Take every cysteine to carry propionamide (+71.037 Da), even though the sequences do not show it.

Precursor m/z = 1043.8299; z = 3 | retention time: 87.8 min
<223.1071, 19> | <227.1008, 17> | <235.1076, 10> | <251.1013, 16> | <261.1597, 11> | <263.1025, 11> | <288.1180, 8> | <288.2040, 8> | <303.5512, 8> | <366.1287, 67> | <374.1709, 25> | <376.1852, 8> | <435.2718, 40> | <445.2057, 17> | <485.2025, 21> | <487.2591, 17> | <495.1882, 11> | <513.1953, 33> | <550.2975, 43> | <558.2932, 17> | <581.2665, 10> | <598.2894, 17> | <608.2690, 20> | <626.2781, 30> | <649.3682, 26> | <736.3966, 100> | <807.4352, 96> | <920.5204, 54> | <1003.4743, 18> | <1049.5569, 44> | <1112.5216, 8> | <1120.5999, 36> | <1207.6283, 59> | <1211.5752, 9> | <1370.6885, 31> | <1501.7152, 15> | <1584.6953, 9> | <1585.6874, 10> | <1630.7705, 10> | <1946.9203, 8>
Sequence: SYDFLPEFLASTQEMYSAELASVDFLR (high, 99%)
Modified residues: none | Matched intensity: 90% | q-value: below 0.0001 | Measured neutral mass: 3128.468 Da
Matched peaks: 288.2040 = y2 +LR | 435.2718 = y3 +F | 550.2975 = y4 +D | 649.3682 = y5 +V | 736.3966 = y6 +S | 807.4352 = y7 +A | 920.5204 = y8 +L | 1049.5569 = y9 +E | 1120.5999 = y10 +A | 1207.6283 = y11 +S | 1370.6885 = y12 +Y | 1501.7152 = y13 +M | 1630.7705 = y14 +E | 1946.9203 = y17 +STQ | 251.1013 = b2 +SY | 366.1287 = b3 +D | 513.1953 = b4 +F | 626.2781 = b5 +L | 1112.5216 = b9 | 495.1882 = b4-18 | 608.2690 = b5-18 | 223.1071 = a2 | 485.2025 = a4 | 598.2894 = a5 | 227.1008 = internal-PE | 235.1076 = internal-DF-28 | 261.1597 = internal-FL | 263.1025 = internal-DF | 288.1180 = internal-SAE | 374.1709 = internal-PEF | 376.1852 = internal-DFL | 558.2932 = internal-PEFLA

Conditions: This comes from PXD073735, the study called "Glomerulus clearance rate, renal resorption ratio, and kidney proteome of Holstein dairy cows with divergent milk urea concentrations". Species: Bos taurus. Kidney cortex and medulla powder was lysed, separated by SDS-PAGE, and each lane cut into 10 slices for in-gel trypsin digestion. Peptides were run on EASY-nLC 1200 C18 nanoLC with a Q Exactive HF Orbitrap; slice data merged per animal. Conditions of this sample: strain: German Holstein; material: kidney cortex and medulla; medium: total mixed ration, 15% crude protein. Peptides were produced with trypsin as the protease. MS used: Q Exactive HF.